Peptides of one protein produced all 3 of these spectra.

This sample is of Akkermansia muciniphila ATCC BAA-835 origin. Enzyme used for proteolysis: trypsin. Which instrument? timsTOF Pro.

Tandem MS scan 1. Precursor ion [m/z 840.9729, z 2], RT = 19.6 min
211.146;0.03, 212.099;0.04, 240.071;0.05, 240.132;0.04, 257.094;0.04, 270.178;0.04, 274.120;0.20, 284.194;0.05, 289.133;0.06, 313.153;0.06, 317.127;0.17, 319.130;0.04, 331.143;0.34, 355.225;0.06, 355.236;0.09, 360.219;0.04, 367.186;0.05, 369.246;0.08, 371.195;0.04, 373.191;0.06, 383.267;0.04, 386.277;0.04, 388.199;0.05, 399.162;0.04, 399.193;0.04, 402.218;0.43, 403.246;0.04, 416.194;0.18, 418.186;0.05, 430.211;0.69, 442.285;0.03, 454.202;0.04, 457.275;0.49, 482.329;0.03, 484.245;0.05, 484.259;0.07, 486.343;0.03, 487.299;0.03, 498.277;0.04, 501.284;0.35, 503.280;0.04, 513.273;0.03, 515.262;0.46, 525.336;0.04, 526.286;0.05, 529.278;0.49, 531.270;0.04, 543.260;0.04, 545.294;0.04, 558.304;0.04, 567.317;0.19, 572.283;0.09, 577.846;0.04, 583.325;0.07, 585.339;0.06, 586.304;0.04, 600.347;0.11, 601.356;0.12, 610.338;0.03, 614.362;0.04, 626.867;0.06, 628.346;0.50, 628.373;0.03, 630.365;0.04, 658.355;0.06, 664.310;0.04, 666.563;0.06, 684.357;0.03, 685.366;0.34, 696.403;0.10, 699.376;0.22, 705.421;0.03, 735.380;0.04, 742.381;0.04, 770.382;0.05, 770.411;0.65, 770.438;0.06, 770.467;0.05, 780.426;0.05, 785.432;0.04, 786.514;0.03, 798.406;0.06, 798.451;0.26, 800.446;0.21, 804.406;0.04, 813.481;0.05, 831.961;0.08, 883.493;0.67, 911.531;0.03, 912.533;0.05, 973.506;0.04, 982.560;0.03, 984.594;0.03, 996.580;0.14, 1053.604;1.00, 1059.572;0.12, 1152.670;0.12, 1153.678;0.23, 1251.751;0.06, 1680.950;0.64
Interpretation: IC(cam)GVVVGIIANQPNVK - high
What each peak is:
  360.22 y3+ +NVK
  457.28 y4+ +P
  585.34 y5+ +Q
  699.38 y6+ +N
  770.41 y7+ +A
  883.49 y8+ +I
  996.58 y9+ +I
  1053.60 y10+ +G
  1152.67 y11+ +V
  1251.75 y12+ +V
  274.12 b2+ +IC(cam)
  331.14 b3+ +G
  430.21 b4+ +V
  529.28 b5+ +V
  628.35 b6+ +V
  685.37 b7+ +G
  798.45 b8+ +I
  911.53 b9+ +I
  982.56 b10+ +A
  610.34 b6-H2O+
  402.22 a4+
  501.28 a5+
  600.35 a6+
  831.96 p-H2O++
  1680.95 p+
  270.18 internal VGI
  284.19 internal GII
  317.13 internal C(cam)GV
  369.25 internal VVGI
  383.27 internal VGII
  416.19 internal C(cam)GVV
  454.20 internal NQPN

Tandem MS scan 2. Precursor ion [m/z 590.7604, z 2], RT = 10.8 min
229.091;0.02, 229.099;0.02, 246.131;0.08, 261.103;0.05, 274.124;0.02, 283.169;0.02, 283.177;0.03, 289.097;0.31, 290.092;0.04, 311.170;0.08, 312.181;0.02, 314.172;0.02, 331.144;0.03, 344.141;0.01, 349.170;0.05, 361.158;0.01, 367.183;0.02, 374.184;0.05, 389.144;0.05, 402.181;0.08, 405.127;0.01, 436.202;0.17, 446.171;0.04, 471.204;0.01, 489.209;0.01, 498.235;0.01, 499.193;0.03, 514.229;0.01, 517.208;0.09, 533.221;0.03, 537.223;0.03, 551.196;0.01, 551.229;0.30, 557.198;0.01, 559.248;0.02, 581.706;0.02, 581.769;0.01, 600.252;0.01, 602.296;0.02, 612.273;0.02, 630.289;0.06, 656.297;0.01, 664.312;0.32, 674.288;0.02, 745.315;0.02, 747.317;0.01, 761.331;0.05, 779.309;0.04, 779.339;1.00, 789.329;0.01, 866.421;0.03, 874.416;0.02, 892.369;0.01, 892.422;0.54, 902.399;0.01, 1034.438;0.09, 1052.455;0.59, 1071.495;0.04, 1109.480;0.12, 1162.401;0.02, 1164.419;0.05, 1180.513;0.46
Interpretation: AGC(cam)LDIDSSDK - high
What each peak is:
  349.17 y3+ +SDK
  436.20 y4+ +S
  551.23 y5+ +D
  664.31 y6+ +I
  779.34 y7+ +D
  892.42 y8+ +L
  1052.46 y9+ +C(cam)
  1109.48 y10+ +G
  289.10 b3+ +AGC(cam)
  402.18 b4+ +L
  517.21 b5+ +D
  630.29 b6+ +I
  745.32 b7+ +D
  533.22 y5-H2O+
  761.33 y7-H2O+
  874.42 y8-H2O+
  1034.44 y9-H2O+
  499.19 b5-H2O+
  612.27 b6-H2O+
  261.10 a3+
  374.18 a4+
  489.21 a5+
  602.30 a6+
  1180.51 p+
  331.14 internal GC(cam)L
  344.14 internal DID
  389.14 internal C(cam)LD
  405.13 internal DSSD
  446.17 internal GC(cam)LD

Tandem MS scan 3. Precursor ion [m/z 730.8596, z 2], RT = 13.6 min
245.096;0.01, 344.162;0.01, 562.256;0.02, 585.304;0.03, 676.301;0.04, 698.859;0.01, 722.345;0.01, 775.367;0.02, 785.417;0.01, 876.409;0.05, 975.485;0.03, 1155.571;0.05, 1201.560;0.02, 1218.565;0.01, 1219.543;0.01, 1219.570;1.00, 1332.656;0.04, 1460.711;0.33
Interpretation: AGIPM(ox)VTVNDSGGAR - high
What each peak is:
  562.26 y6+
  676.30 y7+ +N
  775.37 y8+ +V
  876.41 y9+ +T
  975.49 y10+ +V
  1219.57 y12+ +PM(ox)
  1332.66 y13+ +I
  585.30 b6+
  785.42 b8+ +TV
  1155.57 y12-CH4SO+
  1201.56 y12-H2O+
  698.86 p-CH4SO++
  722.35 p-NH3++
  1460.71 p+
  245.10 internal PM(ox)
  344.16 internal PM(ox)V

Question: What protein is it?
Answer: Carboxyl transferase (Amuc_0201, B2UM96).

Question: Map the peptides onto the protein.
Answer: AGIPMVTVNDSGGAR (121-135), ICGVVVGIIANQPNVK (318-333), AGCLDIDSSDK (334-344).

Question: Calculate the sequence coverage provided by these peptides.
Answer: 8% coverage, from 42 of 521 residues.